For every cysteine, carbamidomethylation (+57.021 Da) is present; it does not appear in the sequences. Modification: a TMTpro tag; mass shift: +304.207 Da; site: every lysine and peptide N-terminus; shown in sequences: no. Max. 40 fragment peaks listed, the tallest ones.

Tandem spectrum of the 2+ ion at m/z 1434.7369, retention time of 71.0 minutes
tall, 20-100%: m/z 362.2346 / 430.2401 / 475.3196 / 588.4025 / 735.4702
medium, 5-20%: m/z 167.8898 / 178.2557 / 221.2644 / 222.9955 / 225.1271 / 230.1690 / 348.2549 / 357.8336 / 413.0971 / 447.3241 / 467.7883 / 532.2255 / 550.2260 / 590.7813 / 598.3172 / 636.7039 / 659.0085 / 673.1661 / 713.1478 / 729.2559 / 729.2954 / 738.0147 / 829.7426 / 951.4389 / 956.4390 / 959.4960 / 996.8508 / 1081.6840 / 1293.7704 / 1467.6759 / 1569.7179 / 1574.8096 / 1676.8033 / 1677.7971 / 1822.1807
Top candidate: GLLFPVCTPLPVEGELCHDPASR (good)
Mods: only the fixed ones | Molecular formula: C121[13C]7H203N31[15N]2O37S2 | Monoisotopic mass: 2867.4635 Da | Precursor error: -1.5 ppm | Explained intensity: 45% | Source protein: Dickkopf-related protein 3 (DKK3, Q9UBP4) | Position in protein: 225-247 | Measured neutral mass: 2867.459 Da
Peak assignments: b1 = 362.2346, y4 = 430.2401, a2 = 447.3241, b2 = 475.3196, b3 = 588.4025, b4 = 735.4702, y15 = 1676.8033, y15 iso1 = 1677.7971

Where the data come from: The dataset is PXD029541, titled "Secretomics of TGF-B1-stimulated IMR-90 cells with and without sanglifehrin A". Source species: Homo sapiens. Conditioned medium (secretome) of IMR-90 fibroblasts; trypsin digestion, TMT labelling, pooling and fractionation; LC-MS/MS on an Orbitrap Fusion Lumos. The sample: strain: IMR-90; material: lung fibroblast culture supernatant (secretome); method: TMT multiplexed, Orbitrap Fusion Lumos; extract: tryptic peptides. The protease here was trypsin.